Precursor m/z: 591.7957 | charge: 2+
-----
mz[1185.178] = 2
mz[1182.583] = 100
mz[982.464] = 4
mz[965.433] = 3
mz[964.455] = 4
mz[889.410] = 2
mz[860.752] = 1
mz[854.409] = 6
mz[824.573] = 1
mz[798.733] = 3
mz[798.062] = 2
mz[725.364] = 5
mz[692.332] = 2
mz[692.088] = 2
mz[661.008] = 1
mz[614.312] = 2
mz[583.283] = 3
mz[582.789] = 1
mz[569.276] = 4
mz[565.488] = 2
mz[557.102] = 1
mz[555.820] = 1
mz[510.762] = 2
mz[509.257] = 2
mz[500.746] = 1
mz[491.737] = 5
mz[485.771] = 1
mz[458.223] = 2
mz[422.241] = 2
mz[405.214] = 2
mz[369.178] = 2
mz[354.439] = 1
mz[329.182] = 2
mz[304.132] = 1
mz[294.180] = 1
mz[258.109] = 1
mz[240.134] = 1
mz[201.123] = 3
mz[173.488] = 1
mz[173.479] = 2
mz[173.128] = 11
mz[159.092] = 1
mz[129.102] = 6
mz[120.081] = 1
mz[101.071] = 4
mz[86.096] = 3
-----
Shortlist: {"SLQEGVM[+15.9949]QKF": "very high, 99%"}
Modified residues: oxidation on M7 | Mass error: +1.5 ppm | Share of listed intensity explained: 82% | Backbone bonds with an ion: 7 of 9 | Precursor neutral mass: 1181.577 Da | Order not fixed by the main ion series: S1-L2, G5-V6
Peaks accounted for:
- 1182.583: precursor
- 173.128: a2
- 854.409: y7
- 491.737: y8²⁺
- 725.364: y6
- 964.455: y8-H2O
- 569.276: y4
- 982.464: y8
- 101.071: immonium Q
- 583.283: precursor-NH3²⁺
- 86.096: immonium L/I
- 201.123: b2
- 965.433: y8-NH3
- 329.182: b3
- 889.410: b8
- 405.214: y3-NH3
- 422.241: y3
- 458.223: b4
- 509.257: b9²⁺
- 614.312: b6
- 582.789: precursor-H2O²⁺
- 294.180: y2
- 500.746: b9-NH3²⁺
- 120.081: immonium F
- 304.132: internal GVM[+15.9949]

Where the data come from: Sampled organism(s): Homo sapiens. Experimental condition: run type: fraction series; strain: SK-N-MC expressing HLA-A*02:01; material: cells; health: Ewing sarcoma; treatment: untreated; extract: HLA class I peptides (bb7.2 immunoprecipitation); fraction: 1. Keep in mind that nobody digested this sample with a protease before measuring it. The instrument was Orbitrap Fusion.